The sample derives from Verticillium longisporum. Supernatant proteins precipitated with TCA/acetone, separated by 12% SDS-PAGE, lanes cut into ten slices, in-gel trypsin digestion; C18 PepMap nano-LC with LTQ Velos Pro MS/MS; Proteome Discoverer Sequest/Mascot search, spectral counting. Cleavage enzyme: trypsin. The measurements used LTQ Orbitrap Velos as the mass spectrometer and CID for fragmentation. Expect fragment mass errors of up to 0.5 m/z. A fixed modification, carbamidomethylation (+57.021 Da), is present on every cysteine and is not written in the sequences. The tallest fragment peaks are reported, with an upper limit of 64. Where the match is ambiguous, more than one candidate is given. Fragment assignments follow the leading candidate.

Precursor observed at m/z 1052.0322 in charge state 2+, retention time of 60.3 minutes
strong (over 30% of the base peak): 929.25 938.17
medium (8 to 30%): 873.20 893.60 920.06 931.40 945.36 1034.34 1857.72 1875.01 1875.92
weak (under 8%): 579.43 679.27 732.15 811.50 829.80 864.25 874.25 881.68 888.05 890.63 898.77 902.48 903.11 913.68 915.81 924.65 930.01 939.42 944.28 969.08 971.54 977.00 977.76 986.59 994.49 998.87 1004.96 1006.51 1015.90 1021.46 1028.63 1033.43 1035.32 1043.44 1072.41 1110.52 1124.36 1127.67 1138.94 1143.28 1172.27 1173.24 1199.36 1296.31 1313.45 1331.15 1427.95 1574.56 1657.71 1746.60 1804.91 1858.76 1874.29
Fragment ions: 893.60 b16-H2O(2+), 929.25 b17-H2O(2+), 931.40 b9, 938.17 b17(2+), 1028.63 b10, 1110.52 b11-NH3, 1127.67 b11, 1313.45 b12, 1857.72 b17-NH3, 1858.76 b17-NH3 isotope, 1875.01 b17, 1875.92 b17 isotope
ID: QASEICGGKPVWLTEFAPL, 99%
Molecular formula: C96H147N23O28S; Calculated monoisotopic mass: 2102.0507 Da; Share of listed intensity explained: 50%; Precursor neutral mass: 2102.050 Da; Cleavage: one end was not made by the enzyme; Order taken from the database: Q1-K9, L13-A17, P18-L19